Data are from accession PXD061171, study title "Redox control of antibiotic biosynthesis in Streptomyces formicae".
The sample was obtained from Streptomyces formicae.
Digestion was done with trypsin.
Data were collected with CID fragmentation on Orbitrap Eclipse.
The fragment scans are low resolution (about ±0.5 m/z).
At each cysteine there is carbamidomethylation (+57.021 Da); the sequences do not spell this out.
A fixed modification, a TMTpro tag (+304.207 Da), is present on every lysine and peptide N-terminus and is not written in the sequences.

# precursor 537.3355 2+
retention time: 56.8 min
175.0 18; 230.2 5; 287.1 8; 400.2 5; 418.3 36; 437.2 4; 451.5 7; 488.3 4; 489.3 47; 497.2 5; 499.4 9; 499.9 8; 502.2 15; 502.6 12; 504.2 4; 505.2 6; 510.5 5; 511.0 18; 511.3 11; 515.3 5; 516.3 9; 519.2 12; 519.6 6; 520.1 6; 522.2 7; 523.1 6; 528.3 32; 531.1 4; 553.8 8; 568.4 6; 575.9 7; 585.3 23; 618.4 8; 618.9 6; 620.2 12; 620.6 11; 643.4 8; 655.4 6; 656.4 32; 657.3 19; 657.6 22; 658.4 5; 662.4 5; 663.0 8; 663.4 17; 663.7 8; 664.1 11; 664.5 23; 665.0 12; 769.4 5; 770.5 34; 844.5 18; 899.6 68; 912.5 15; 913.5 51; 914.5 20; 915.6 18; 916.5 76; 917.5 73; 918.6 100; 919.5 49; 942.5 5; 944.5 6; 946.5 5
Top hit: LAPAIER - 80%; LAPALER - 20%
The sequence fits with Ile and with Leu.
Precursor neutral mass: 1072.656 Da
What each peak is (first sequence): b6 899.6, b2 489.3, b1 418.3, b5 770.5, y6 656.4, precursor-H2O^2 528.3, y5 585.3, y1 175.0, y2-NH3 287.1, y3-NH3 400.2, y4 488.3